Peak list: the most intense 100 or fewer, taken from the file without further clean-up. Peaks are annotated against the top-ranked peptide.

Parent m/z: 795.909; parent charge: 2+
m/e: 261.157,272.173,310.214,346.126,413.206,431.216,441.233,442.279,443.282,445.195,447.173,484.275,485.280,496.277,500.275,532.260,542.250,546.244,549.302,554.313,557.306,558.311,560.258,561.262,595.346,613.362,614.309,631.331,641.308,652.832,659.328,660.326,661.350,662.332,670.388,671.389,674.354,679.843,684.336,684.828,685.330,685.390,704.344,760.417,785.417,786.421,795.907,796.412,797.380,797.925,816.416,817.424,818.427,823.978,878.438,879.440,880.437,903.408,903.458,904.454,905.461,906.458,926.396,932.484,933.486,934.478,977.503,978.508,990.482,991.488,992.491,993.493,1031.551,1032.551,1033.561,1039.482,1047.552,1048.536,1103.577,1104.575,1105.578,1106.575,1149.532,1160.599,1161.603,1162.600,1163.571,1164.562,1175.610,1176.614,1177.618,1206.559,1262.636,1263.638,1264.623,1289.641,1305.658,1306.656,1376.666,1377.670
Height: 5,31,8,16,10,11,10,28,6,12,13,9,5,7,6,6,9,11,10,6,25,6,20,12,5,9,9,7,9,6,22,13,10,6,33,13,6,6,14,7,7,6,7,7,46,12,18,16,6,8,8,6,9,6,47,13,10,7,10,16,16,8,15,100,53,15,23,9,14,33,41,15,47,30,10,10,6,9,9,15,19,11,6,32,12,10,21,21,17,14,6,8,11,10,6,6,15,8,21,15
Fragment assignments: 932.484 is y(8), 933.486 is y(8)+i, 1031.551 is y(9), 785.417 is y(7), 670.388 is y(6), 1160.599 is y(10), 272.173 is y(2), 1032.551 is y(9)+i, 442.279 is y(4), 557.306 is y(5), 659.328 is b(6), 1376.666 is y(12), 560.258 is b(5), 795.907 is precursor²⁺, 346.126 is internal SEE, 796.412 is precursor²⁺+i, 1377.670 is y(12)+i, 447.173 is internal TSEE, 660.326 is b(6)+i, 671.389 is y(6)+i, 786.421 is y(7)+i, 561.262 is b(5)+i, 445.195 is internal SEEV, 1161.603 is y(10)+i, 431.216 is b(4), 413.206 is b(4)-H2O, 1033.561 is y(9)+2i, 1162.600 is y(10)+2i, 641.308 is b(6)-H2O, 542.250 is b(5)-H2O, 1206.559 is b(11), 631.331 is a(6), 903.408 is b(8)-H2O, 532.260 is a(5), 1289.641 is y(11), 679.843 is y(12)-H2O²⁺, 558.311 is y(5)+i, 443.282 is y(4)+i, 1149.532 is b(10)
ID: LTSEEVFDLDGIPR
Certainty: almost certain
Mods: none; Calculated mass: 1589.7937 Da; Matched intensity: 51%; Cleavages seen: 11 of 13; Protein match: Serine/threonine-protein phosphatase 2B catalytic subunit beta isoform (PPP3CB, P16298); Location: 38-51
Looks chimeric with: LTIVDAVGFGDQINK, 2+, precursor 795.43. Ions: 261.157 is y(2), 613.362 is b(6), 878.438 is y(8), 977.503 is y(9), 1163.571 is y(11), 1262.636 is y(12)

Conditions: The origin of the sample is Homo sapiens. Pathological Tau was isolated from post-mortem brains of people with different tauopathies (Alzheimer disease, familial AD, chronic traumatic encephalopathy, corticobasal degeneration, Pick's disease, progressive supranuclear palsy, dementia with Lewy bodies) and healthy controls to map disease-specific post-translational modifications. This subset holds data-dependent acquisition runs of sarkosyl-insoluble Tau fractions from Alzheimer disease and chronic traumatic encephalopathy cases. Protease for the digest: trypsin. Spectra were acquired on timsTOF Pro.